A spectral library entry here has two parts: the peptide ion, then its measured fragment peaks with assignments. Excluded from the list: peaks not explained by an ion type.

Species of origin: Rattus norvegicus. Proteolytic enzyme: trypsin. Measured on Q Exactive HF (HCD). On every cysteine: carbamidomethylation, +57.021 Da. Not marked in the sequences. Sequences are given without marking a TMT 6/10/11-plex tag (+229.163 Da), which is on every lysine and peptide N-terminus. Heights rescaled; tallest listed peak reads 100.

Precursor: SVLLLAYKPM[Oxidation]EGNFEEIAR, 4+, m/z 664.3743
102.056	11	imm(E)
120.081	52	imm(F)
136.076	51	imm(Y)
175.119	11	y1
230.171	79	tag ion
416.270	20	b2
488.287	13	y4
529.356	73	b3
592.367	34	internal AYK
617.329	17	y5
642.441	100	b4
654.798	16	y11²⁺
673.946	46	b8²⁺
755.525	25	b5
764.395	16	y6
826.564	17	b6
833.429	12	y12²⁺
918.480	22	y14-CH4SO²⁺
935.455	12	y8
950.482	12	y14²⁺
1064.497	13	y9
1244.594	24	y11-CH4SO
1308.588	15	y11
Match probability: 0.99

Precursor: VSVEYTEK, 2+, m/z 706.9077
230.171	100	tag ion
301.243	20	a1
329.240	51	b1
376.276	57	y1
416.279	11	b2
505.323	9	y2
515.343	16	b3
606.368	15	y3
644.385	22	b4
697.898	11	prec-H2O²⁺
769.432	24	y4
807.445	12	b5
898.474	16	y5
997.546	10	y6
1037.542	14	b7
1084.575	41	y7
Match probability: 0.99

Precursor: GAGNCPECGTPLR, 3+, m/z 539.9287
112.088	13	imm(R-NH3)
133.043	71	imm(C(cam))
175.119	58	y1
230.171	80	tag ion
288.205	11	y2
358.229	38	b2
368.232	18	y3-NH3
385.255	31	y3
387.135	11	internal CPE
415.250	45	b3
465.227	19	y8²⁺
501.301	16	a4
525.316	13	y5-H2O
529.294	100	b4
543.325	57	y5
661.333	57	a5
689.322	69	b5
703.357	87	y6
814.386	23	y7-H2O
832.400	29	y7
915.427	10	b7
929.454	62	y8
Match probability: 0.99

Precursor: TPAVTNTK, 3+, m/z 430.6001
230.171	94	tag ion
287.184	11	y3-H2O²⁺
331.218	54	b1
376.278	100	y1
471.313	12	a3
477.325	71	y2
499.310	90	b3
570.380	10	a4
574.339	14	y3-NH3
591.369	22	y3
598.378	42	b4
675.387	15	y4-NH3
Match probability: 0.99

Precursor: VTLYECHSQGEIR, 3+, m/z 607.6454
101.071	6	imm(Q)
102.056	4	imm(E)
110.072	100	imm(H)
133.043	6	imm(C(cam))
136.076	14	imm(Y)
175.119	18	y1
230.171	22	tag ion
288.203	11	y2
413.712	4	y7²⁺
474.269	4	y4
543.372	10	b3
601.642	4	prec-H2O³⁺
601.979	6	prec-H2O³⁺ isotope
602.327	11	y5
689.359	18	y6
706.437	8	b4
767.367	4	b11²⁺
826.418	6	y7
835.476	11	b5
995.502	9	b6
Match probability: 0.99